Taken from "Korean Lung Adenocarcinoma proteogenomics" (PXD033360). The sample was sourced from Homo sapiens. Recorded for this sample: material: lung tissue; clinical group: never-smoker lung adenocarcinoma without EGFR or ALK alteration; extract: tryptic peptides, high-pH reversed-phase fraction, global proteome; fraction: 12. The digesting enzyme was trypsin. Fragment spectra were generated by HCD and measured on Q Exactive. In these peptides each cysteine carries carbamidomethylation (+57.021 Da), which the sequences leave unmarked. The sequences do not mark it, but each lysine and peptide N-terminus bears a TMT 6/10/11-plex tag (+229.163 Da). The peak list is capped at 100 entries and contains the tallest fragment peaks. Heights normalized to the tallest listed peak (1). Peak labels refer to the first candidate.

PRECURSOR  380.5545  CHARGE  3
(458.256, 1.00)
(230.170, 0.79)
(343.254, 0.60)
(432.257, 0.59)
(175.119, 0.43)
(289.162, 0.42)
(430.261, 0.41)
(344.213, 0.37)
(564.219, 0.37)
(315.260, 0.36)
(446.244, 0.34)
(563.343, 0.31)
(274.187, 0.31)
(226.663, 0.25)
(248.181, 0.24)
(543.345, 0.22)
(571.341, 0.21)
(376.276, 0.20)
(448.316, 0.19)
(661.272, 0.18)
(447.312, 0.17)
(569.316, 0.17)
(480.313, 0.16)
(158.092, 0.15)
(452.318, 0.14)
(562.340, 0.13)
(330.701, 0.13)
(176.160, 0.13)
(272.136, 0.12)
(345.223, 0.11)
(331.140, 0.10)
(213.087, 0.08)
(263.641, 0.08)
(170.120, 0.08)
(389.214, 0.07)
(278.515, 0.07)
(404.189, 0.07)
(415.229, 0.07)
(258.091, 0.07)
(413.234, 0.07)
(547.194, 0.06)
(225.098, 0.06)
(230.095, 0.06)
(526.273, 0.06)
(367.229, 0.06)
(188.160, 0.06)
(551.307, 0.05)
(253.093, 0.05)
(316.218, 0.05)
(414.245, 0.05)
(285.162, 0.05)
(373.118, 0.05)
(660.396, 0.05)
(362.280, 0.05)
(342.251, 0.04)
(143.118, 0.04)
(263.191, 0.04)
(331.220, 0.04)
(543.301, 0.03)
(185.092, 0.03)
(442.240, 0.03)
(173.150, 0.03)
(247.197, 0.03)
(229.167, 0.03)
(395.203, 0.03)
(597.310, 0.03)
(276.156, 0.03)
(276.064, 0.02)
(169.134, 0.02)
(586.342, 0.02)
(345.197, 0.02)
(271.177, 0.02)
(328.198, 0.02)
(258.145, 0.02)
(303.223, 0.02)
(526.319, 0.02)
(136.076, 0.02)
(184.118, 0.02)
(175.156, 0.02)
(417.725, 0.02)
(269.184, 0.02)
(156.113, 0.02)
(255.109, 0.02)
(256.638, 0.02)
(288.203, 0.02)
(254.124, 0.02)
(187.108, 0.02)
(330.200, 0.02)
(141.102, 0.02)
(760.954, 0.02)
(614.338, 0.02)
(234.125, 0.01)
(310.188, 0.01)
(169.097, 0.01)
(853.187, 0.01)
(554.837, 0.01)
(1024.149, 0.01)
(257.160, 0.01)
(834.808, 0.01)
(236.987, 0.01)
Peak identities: 158.092 [y1-NH3+], 175.119 [y1+], 230.170 [cleaved tag], 258.145 [internal SGI], 271.177 [y2-NH3+], 276.156 [y5-H2O++], 285.162 [y5++], 288.203 [y2+], 316.218 [a1+], 328.198 [y3-NH3+], 344.213 [b1+], 345.223 [y3+], 389.214 [b5-H2O++], 395.203 [internal LHSG], 414.245 [y4-H2O+], 415.229 [y4-NH3+], 417.725 [b6-H2O++], 430.261 [a2+], 432.257 [y4+], 458.256 [b2+], 543.345 [a3+], 551.307 [y5-H2O+], 569.316 [y5+], 571.341 [b3+]
Leading candidate: NNLHSGIR [firm]
PTMs: only the fixed ones
Chemical formula: C45[13C]4H83N16[15N]O14
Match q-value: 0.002
Neutral mass: 1138.642 Da